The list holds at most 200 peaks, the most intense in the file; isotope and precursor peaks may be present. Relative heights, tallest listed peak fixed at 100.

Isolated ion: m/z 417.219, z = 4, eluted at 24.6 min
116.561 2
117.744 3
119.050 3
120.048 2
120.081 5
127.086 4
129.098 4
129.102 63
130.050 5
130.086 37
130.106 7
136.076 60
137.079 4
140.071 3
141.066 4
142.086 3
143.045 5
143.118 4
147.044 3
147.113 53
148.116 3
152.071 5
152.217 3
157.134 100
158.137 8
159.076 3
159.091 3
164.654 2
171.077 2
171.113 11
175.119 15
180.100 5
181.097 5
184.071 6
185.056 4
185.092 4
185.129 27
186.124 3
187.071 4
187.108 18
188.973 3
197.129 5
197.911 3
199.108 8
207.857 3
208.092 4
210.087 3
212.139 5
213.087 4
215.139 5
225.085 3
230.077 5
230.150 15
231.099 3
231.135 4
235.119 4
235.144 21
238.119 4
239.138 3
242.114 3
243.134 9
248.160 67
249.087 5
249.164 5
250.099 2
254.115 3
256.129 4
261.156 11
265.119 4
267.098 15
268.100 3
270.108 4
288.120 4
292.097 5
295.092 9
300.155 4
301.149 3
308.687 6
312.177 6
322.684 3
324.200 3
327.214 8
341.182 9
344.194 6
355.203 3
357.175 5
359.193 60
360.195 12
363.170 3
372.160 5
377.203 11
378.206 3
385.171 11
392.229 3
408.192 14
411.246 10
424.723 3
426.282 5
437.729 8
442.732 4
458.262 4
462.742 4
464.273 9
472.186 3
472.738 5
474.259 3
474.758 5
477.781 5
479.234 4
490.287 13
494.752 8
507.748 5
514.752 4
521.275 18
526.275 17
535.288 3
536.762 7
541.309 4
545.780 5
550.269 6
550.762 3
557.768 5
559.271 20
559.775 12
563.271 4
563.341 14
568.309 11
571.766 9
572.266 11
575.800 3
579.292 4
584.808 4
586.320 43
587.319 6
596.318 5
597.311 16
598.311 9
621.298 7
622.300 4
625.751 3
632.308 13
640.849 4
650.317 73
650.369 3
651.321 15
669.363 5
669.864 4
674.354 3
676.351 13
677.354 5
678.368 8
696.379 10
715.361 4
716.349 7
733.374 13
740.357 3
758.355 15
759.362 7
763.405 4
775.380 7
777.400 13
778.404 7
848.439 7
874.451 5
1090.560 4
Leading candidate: NDVGLRHPTGELETK [99%]
Modifications: none
Formula: C70H116N22O25
Share of listed intensity explained: 32%
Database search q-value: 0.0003
Precursor neutral mass: 1664.847 Da
Residues whose order the peaks leave open: N1-D2, L5-H7, G10-E11
What each peak is: 129.102 -> y1-18, 130.086 -> y1-17, 130.106 -> y1-18 M+1, 147.113 -> y1, 148.116 -> y1 M+1, 180.100 -> y3-18^2, 230.077 -> b2, 230.150 -> y2-18, 231.135 -> y2-17, 238.119 -> int(PTG-18), 248.160 -> y2, 249.164 -> y2 M+1, 256.129 -> int(PTG), 270.108 -> int(TGE-18), 288.120 -> int(TGE), 300.155 -> int(GEL), 301.149 -> a3, 327.214 -> int(GLR), 359.193 -> y3-18, 360.195 -> y3-18 M+1, 377.203 -> y3, 378.206 -> y3 M+1, 385.171 -> int(PTGE), 426.282 -> int(VGLR), 437.729 -> y8^2, 464.273 -> int(GLRH), 490.287 -> y4, 575.800 -> y10-17^2, 640.849 -> y11^2, 669.363 -> y12^2, 669.864 -> y12^2 M+1, 676.351 -> y6, 677.354 -> y6 M+1, 775.380 -> b7-17, 777.400 -> y7, 778.404 -> y7 M+1, 874.451 -> y8
Likely also present: YVGSM(+15.99)VADVHR (3+, m/z 417.20): 175.119 -> y1, 312.177 -> y2, 411.246 -> y3, 526.275 -> y4, 597.311 -> y5, 696.379 -> y6

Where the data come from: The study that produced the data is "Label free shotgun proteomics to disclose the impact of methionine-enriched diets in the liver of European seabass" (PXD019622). Sample species: Dicentrarchus labrax. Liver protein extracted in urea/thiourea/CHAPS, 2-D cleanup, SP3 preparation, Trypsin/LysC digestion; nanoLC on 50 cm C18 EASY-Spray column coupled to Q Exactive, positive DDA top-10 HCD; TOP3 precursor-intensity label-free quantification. The sample: material: liver; time: 85 days of feeding. Proteolysis: trypsin. Measured on Q Exactive.